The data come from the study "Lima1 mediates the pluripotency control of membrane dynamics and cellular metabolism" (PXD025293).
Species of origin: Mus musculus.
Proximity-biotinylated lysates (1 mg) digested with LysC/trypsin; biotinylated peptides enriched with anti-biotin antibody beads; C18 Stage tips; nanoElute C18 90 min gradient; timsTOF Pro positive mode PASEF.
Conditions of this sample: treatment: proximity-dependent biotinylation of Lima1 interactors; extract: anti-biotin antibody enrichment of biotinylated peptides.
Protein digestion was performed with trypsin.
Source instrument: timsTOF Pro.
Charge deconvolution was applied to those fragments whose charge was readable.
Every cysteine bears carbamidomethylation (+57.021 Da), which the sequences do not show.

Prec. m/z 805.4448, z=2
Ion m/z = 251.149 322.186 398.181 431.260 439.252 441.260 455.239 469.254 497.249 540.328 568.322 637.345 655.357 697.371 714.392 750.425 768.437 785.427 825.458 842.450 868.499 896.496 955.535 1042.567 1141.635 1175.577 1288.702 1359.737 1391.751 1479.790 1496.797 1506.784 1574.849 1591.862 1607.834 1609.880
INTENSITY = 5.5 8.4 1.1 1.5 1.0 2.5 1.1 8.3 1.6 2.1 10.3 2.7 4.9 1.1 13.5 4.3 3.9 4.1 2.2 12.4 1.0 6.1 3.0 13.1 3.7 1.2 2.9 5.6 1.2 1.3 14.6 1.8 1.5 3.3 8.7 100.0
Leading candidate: IHAFVSLGAPWGGVAK
Assignment confidence: 99%
Modified residues: none; Elemental formula: C77H116N20O18; Theoretical neutral mass: 1608.8776 Da; Mass error: -1.6 ppm; Intensity explained: 92%; Backbone bonds with an ion: 10 of 15; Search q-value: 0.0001; Protein's organism: Mus musculus; Observed mass: 1608.875 Da; Residues the ladder does not order: P10-W11, G12-K16
Peak annotations: 251.149: b(2) | 322.186: b(3) | 398.181: int(PWGG) | 431.260: y(5) | 441.260: a(4) | 455.239: int(HAFV) | 469.254: b(4) | 497.249: int(PWGGV) | 540.328: a(5) | 568.322: b(5) | 637.345: b(6)-H2O | 655.357: b(6) | 697.371: y(7)-NH3 | 714.392: y(7) | 750.425: b(7)-H2O | 768.437: b(7) | 785.427: y(8) | 825.458: b(8) | 842.450: y(9) | 868.499: a(9) | 896.496: b(9) | 955.535: y(10) | 1042.567: y(11) | 1141.635: y(12) | 1288.702: y(13) | 1359.737: y(14) | 1496.797: y(15) | 1609.880: p